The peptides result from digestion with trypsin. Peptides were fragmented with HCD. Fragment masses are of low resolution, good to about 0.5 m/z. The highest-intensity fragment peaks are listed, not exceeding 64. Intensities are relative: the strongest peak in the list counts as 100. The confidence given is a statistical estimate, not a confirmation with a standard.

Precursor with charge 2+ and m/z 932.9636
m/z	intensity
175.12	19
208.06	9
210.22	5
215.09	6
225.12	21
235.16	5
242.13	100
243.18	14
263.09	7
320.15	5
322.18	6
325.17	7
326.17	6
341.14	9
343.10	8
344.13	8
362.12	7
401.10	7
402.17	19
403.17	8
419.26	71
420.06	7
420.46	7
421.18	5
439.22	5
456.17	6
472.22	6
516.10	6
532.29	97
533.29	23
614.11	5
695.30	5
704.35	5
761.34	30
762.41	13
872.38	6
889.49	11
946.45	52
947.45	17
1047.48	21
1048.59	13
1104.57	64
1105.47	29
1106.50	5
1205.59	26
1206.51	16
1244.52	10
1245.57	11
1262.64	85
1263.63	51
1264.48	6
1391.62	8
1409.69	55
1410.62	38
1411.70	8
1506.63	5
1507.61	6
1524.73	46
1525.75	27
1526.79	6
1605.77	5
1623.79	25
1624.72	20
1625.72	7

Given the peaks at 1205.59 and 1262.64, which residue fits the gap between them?
The separation is 57.05, consistent with glycine (G) at residue mass 57.02.

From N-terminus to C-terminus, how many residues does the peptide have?
It has 18 residues.

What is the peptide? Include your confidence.
LQVDFGTGTGQGGDIPFR
Confidence: 99%

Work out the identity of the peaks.
242.13 (b2) | 532.29 (y4) | 1262.64 (y13) | 419.26 (y3) | 1104.57 (y11) | 1409.69 (y14) | 946.45 (y9) | 1263.63 (y13 13C) | 1524.73 (y15) | 1410.62 (y14 13C) | 761.34 (b7 or y7) | 1105.47 (y11 13C) | 1205.59 (y12) | 1623.79 (y16) | 533.29 (y4 13C) | 1047.48 (y10) | 225.12 (b2-NH3) | 1624.72 (y16 13C) | 175.12 (y1) | 402.17 (y3-NH3) | 947.45 (y9 13C) | 1206.51 (y12 13C) | 1048.59 (y10 13C) | 889.49 (y8) | 1245.57 (y13-NH3) | 1244.52 (y13-H2O) | 341.14 (b3) | 1391.62 (y14-H2O) | 420.06 (y3 13C) | 456.17 (b4) | 872.38 (y8-NH3) | 1507.61 (y15-NH3) | 322.18 (y2) | 439.22 (b4-NH3) | 704.35 (y6) | 1506.63 (y15-H2O) | 1605.77 (y16-H2O)

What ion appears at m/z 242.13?
mz=242.13; ion=b2; description=the first 2 residues (LQ), charge 1+

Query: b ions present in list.
b2, b3 and b4.

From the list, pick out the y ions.
y1, y2, y3, y4, y6, y8, y9, y10, y11, y12, y13, y14, y15 and y16.

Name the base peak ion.
It is b2 at m/z 242.13: the first 2 residues (LQ), charge 1+.